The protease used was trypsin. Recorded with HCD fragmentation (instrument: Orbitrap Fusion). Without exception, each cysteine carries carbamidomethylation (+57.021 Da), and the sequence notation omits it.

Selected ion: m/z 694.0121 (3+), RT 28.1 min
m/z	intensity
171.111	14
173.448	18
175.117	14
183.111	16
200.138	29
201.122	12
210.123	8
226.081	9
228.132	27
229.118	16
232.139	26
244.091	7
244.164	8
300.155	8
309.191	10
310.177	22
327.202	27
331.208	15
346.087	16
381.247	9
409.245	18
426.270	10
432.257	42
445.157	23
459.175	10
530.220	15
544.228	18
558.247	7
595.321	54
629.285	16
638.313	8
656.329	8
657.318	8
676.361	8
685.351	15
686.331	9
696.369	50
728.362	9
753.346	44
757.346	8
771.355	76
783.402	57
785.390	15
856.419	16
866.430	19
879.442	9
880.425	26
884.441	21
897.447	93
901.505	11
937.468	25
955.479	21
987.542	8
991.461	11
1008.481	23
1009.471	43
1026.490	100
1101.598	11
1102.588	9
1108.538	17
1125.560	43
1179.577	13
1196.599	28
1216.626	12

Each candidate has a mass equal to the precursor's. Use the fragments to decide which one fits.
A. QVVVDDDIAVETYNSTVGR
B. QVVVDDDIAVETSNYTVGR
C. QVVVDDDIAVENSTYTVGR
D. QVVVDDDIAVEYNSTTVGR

Chosen: C (QVVVDDDIAVENSTYTVGR).

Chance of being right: 99%
Ions assigned: 175.12 y1; 200.14 a2; 201.12 int. TV; 210.12 b2-H2O; 226.08 int. EN-H2O; 228.13 b2; 229.12 int. DI; 232.14 y2; 244.09 int. EN; 300.16 int. DIA; 309.19 b3-H2O; 310.18 b3-NH3; 327.20 b3; 331.21 y3; 346.09 int. DDD; 409.25 b4-NH3; 426.27 b4; 432.26 y4; 445.16 int. VDDD; 459.18 int. DDDI; 595.32 y5; 638.31 b6-H2O; 656.33 b6; 696.37 y6; 753.35 b7-H2O; 771.36 b7; 783.40 y7; 866.43 b8-H2O; 879.44 y8-H2O; 880.43 y8-NH3; 884.44 b8; 897.45 y8; 937.47 b9-H2O; 955.48 b9; 1008.48 y9-H2O; 1009.47 y9-NH3; 1026.49 y9; 1108.54 y10-NH3; 1125.56 y10; 1179.58 y11-NH3; 1196.60 y11